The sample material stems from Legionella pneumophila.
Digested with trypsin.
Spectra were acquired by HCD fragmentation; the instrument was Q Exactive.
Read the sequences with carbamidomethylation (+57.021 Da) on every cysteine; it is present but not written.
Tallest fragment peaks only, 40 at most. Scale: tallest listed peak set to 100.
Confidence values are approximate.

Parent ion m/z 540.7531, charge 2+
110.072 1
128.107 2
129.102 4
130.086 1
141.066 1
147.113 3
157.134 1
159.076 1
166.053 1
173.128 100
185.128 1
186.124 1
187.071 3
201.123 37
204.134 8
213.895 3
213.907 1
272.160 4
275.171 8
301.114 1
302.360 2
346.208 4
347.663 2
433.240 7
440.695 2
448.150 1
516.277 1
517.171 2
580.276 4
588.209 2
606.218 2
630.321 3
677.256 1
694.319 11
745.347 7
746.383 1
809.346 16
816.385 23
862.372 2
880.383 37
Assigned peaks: 147.11 = y1 +K, 204.13 = y2 +G, 275.17 = y3 +A, 346.21 = y4 +A, 433.24 = y5 +S, 580.28 = y6 +M[Oxidation], 694.32 = y7 +N, 347.66 = y7^2, 809.35 = y8 +D, 880.38 = y9 +A, 440.70 = y9^2, 201.12 = b2 +SL, 272.16 = b3 +A, 129.10 = y1-18, 130.09 = y1-17, 186.12 = y2-18, 516.28 = y6-64, 630.32 = y7-64, 745.35 = y8-64, 816.39 = y9-64, 862.37 = y9-18, 173.13 = a2, 141.07 = int SA-18, 157.13 = int LA-28, 159.08 = int SA, 185.13 = int LA, 187.07 = int AD, 301.11 = int ADN, 448.15 = int ADNM[Oxidation]
Sequence: SLADNM[Oxidation]SAAGK - secure
Formula: C42H73N13O18S; Calculated monoisotopic mass: 1079.4917 Da; Share of listed intensity explained: 94%; Order not fixed by the main ion series: S1-L2